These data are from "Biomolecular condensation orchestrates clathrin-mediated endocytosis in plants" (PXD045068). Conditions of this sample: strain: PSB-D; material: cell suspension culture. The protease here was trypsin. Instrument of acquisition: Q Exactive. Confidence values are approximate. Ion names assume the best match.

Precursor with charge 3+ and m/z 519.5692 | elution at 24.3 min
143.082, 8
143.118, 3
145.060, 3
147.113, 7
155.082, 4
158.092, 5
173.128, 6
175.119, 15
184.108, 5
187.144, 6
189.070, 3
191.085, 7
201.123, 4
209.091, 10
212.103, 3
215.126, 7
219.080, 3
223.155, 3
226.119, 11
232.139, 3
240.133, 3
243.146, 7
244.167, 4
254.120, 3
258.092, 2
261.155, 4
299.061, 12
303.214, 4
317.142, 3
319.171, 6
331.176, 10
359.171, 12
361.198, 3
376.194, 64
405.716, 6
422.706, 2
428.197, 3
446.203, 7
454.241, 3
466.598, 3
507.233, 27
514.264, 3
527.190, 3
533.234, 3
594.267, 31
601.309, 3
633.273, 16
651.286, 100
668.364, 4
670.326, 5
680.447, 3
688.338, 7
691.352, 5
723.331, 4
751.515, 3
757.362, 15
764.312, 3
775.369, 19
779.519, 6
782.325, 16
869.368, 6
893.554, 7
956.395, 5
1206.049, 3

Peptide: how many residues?
The peptide has 16 residues.

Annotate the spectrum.
int GS 145.06, int PG 155.08, y1-NH3 158.09, y1 175.12, int MG 189.07, int SM-CO 191.09, int PGG 212.10, int SM 219.08, b2-NH3 226.12, y2 232.14, b2 243.15, y5++ 254.12, y7-H2O++ 317.14, y3 319.17, y4-NH3 359.17, y4 376.19, int PGGFS 446.20, b5 454.24, y5 507.23, int PGGFSS 533.23, y6 594.27, b6 601.31, y7-H2O 633.27, y7 651.29, b7-H2O 670.33, b7 688.34, b8-H2O 757.36, y8-H2O 764.31, b8 775.37, y8 782.33, y9 869.37, y10 956.40

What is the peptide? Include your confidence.
NKPGGFSSMGSMGSGR 0.99

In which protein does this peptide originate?
Coatomer subunit delta (At5g05010, Q93Y22), residues 174 to 189 (shared; other genes: 1).

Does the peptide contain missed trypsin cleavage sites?
None present.

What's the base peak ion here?
mz=651.286; ion=y7; description=the last 7 residues (GSMGSGR), charge 1+